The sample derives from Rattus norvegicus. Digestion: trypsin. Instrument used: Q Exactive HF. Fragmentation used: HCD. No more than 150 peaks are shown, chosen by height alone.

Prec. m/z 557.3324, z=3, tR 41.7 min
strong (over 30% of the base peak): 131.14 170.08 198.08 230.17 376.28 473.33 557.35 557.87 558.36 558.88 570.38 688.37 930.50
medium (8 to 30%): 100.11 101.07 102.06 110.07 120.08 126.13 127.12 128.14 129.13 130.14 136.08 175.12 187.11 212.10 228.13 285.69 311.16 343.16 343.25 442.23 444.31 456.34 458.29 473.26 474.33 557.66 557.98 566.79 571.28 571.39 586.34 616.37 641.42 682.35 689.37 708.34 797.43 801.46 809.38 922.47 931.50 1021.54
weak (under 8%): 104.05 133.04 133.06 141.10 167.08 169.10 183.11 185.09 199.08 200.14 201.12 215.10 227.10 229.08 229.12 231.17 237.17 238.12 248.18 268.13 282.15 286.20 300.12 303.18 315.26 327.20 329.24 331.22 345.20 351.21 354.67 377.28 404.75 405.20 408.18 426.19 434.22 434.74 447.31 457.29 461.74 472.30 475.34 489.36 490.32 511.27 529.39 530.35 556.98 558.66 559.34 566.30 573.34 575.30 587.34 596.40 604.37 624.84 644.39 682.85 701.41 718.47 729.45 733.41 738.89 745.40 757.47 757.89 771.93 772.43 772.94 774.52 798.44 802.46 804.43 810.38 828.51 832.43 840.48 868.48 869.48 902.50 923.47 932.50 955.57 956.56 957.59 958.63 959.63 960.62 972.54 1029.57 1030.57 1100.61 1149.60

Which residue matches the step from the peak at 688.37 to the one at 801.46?
Between the peaks lies a gap of 113.09, matching leucine or isoleucine (L/I), for which the residue mass is 113.08.

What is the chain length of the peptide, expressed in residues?
11 residues long.

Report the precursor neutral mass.
Result 1668.975 Da; calc: (m/z − 1.00728) × 3.

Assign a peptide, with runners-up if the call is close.
[TMT6plex]-TIEDIEVAPPK[TMT6plex], confident

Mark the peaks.
102.06 imm. E | 126.13 tag reporter | 127.12 tag reporter | 128.14 tag reporter | 129.13 tag reporter | 130.14 tag reporter | 131.14 tag reporter | 230.17 intact tag | 231.17 intact tag M+1 | 237.17 y2²⁺ | 285.69 y3²⁺ | 286.20 y3²⁺ M+1 | 331.22 b1 | 376.28 y1 | 377.28 y1 M+1 | 444.31 b2 | 473.33 y2 | 474.33 y2 M+1 | 475.34 y2 M+2 | 570.38 y3 | 571.39 y3 M+1 | 573.34 b3 | 641.42 y4 | 688.37 b4 | 689.37 b4 M+1 | 801.46 b5 | 802.46 b5 M+1 | 930.50 b6 | 931.50 b6 M+1 | 932.50 b6 M+2 | 1029.57 b7 | 1030.57 b7 M+1 | 1100.61 b8

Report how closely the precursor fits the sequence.
That is an error of +3.0 ppm, since the calculated m/z is 557.3307.